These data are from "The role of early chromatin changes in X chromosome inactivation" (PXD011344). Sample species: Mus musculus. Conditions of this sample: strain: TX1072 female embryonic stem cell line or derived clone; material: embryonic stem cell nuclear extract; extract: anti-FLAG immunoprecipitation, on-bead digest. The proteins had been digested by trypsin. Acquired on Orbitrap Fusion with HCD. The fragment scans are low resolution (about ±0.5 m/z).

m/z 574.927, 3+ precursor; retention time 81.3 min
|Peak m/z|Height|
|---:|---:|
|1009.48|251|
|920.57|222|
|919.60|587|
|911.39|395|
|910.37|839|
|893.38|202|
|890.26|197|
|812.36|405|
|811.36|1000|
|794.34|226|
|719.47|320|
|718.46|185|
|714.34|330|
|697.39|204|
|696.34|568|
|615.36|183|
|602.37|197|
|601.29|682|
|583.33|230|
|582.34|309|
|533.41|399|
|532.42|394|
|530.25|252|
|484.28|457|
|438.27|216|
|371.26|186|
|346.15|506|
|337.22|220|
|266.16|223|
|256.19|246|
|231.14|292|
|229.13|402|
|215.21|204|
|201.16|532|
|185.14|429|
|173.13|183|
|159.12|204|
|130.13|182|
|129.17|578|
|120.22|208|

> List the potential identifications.
DDDIAALVVDNGSGMCK
Estimated probability: 99%

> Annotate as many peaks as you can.
ion	m/z
y1-H2O	129.17
b2	231.14
b3	346.15
y4	438.27
b5	530.25
y6	582.34
b6	601.29
b6 isotope	602.37
y7	696.34
y7 isotope	697.39
b7	714.34
y8-NH3	794.34
y8	811.36
y8 isotope	812.36
y9-NH3	893.38
y9	910.37
y9 isotope	911.39
y10	1009.48